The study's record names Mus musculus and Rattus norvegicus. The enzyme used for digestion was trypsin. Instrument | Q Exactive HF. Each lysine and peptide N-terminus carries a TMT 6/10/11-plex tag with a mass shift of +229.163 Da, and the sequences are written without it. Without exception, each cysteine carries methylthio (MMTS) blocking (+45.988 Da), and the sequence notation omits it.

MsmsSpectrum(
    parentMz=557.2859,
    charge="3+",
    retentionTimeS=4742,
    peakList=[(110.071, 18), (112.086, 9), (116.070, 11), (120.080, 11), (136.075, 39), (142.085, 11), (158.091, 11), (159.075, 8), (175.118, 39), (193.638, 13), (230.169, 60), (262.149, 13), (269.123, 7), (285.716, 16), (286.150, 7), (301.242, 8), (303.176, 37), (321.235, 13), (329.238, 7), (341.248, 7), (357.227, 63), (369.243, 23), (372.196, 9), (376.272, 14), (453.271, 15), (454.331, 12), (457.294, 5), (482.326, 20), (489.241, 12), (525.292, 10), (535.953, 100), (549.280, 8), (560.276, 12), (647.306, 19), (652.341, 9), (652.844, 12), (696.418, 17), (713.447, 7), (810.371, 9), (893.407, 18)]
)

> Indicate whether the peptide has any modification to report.
Yes, record oxidation on M5.

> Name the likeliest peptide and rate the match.
RLVDM(ox)YSAGEQR (prob. 99%)

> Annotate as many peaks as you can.
immonium R-NH3 at 112.09; immonium Y at 136.08; y1-NH3 at 158.09; int(SA) at 159.08; y1 at 175.12; b1^2+ at 193.64; whole tag at 230.17; y2-NH3 at 286.15; y2 at 303.18; b4^2+ at 357.23; b2-NH3 at 482.33; y4 at 489.24; p-CH4SO^3+ at 535.95; y5 at 560.28; y6 at 647.31; b4-NH3 at 696.42; b4 at 713.45; y7 at 810.37; y8-CH4SO at 893.41

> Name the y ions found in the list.
y1, y2, y4, y5, y6 and y7.